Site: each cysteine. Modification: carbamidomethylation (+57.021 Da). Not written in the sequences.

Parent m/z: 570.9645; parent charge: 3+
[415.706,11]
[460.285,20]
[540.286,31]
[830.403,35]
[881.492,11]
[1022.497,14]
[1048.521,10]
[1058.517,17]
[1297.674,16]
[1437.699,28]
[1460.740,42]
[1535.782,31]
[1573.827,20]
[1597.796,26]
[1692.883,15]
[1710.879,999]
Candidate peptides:
1. HLYTK[+72.0211]DIDIHEVR (fairly confident, 85%)
Mods: lactylation on K5
Elemental formula: C76H119N21O24
Mass error: -1.2 ppm
Intensity explained: 91%
Cleavages seen: 7 of 12
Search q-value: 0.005
Taxon: Mus musculus
Measured neutral mass: 1709.872 Da
Fragment matches: {"y_4": 540.286, "y_7": 881.492, "y_10": 1297.674, "y_11": 1460.740, "y_12": 1573.827, "b_6": 830.403, "b_6²⁺": 415.706, "b_8": 1058.517, "b_11": 1437.699, "p": 1710.879}

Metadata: The specimen is from Mus musculus. Recorded for this sample: material: kidney. Proteolytic enzyme: trypsin. Instrument for these spectra: timsTOF Pro. Multiply charged fragments may be listed at their singly charged m/z, since the data were charge-deconvoluted.